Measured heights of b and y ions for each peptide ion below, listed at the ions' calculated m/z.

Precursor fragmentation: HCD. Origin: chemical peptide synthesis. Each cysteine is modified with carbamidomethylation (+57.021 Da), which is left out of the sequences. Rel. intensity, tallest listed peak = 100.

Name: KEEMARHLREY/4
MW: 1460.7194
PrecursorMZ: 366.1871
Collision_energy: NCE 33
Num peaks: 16
182.081 28 y1
258.145 2 b2
315.507 2 y7+++
359.187 30 y8+++
359.188 30 y5++
373.187 7 b6++
387.187 6 b3
437.238 26 y6++
467.225 44 y3
472.757 98 y7++
498.258 11 b8++
538.277 100 y8++
580.309 58 y4
589.265 3 b5
602.798 46 y9++
717.368 28 y5

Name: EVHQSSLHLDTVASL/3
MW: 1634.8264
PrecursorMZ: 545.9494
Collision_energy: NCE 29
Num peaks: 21
110.071 17 H immonium
132.102 74 y1
219.134 82 y2
229.118 13 b2
290.171 5 y3
366.177 18 b3
459.725 24 b8++
494.236 5 b4
516.267 11 b9++
573.781 34 b10++
581.268 3 b5
624.304 100 b11++
668.300 2 b6
673.839 37 b12++
709.357 38 b13++
752.873 11 b14++
781.384 5 b7
918.443 7 b8
1031.527 2 b9
1146.554 2 b10
1247.601 2 b11

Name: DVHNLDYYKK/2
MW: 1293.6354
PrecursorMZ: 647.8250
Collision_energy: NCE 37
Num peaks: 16
147.113 64 y1
215.103 4 b2
275.208 63 y2
352.162 100 b3
438.271 25 y3
466.204 59 b4
540.777 41 y8++
579.289 33 b5
601.334 30 y4
694.315 75 b6
716.361 17 y5
829.445 25 y6
857.379 26 b7
943.488 50 y7
1020.442 4 b8
1080.547 14 y8

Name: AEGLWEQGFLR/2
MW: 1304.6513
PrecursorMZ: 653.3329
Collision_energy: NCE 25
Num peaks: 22
175.119 7 y1
201.087 18 b2
258.108 34 b3
288.203 6 y2
371.193 21 b4
435.271 5 y3
468.240 17 y7++
492.293 20 y4
524.782 4 y8++
553.293 10 y9++
557.272 13 b5
617.814 5 y10++
620.352 26 y5
686.314 6 b6
749.394 50 y6
814.373 3 b7
871.394 1 b8
935.473 100 y7
1018.463 2 b9
1048.557 6 y8
1105.579 33 y9
1131.547 2 b10

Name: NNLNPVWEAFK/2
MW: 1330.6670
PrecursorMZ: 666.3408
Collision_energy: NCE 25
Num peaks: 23
147.113 4 y1
229.093 80 b2
294.181 5 y2
342.177 50 b3
365.218 6 y3
438.734 7 y7++
456.220 22 b4
494.261 8 y4
495.756 2 y8++
552.298 1 y9++
553.273 1 b5
609.319 1 y10++
652.341 1 b6
680.340 13 y5
779.409 3 y6
838.421 1 b7
876.461 100 y7
967.463 1 b8
990.504 55 y8
1038.500 1 b9
1103.588 22 y9
1185.569 1 b10
1217.631 1 y10

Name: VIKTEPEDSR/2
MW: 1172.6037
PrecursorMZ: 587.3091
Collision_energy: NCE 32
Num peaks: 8
175.119 12 y1
262.151 64 y2
481.233 100 y8++
537.775 18 y9++
603.273 65 y5
732.316 38 y6
833.364 100 y7
961.458 49 y8

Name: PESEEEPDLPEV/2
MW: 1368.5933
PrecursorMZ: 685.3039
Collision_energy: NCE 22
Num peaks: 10
118.086 5 y1
227.103 21 b2
344.182 100 y3
457.266 5 y4
572.220 8 b5
669.345 34 y6
701.262 43 b6
913.342 7 b8
1026.426 67 b9
1252.522 7 b11

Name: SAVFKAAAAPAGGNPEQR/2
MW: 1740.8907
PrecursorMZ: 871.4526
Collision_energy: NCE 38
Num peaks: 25
159.076 18 b2
175.119 10 y1
258.145 54 b3
303.178 24 y2
405.213 7 b4
432.220 1 y3
463.228 1 y9++
529.273 15 y4
533.308 2 b5
604.345 20 b6
643.316 2 y5
669.350 2 y14++
675.382 8 b7
700.337 3 y6
746.420 4 b8
757.359 8 y7
817.457 3 b9
828.396 5 y8
925.449 100 y9
996.486 40 y10
1067.523 41 y11
1138.560 48 y12
1209.597 58 y13
1337.692 12 y14
1484.760 5 y15

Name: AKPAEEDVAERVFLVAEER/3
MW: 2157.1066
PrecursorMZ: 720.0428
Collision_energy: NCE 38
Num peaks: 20
175.119 39 y1
200.139 15 b2
297.192 1 b3
304.162 51 y2
433.204 3 y3
504.241 10 y4
559.819 12 y9++
603.310 9 y5
624.341 2 y10++
648.333 2 b12++
659.859 11 y11++
709.394 50 y12++
716.394 7 y6
766.907 21 y13++
831.428 27 y14++
863.462 10 y7
895.950 36 y15++
931.468 62 y16++
962.531 9 y8
979.995 100 y17++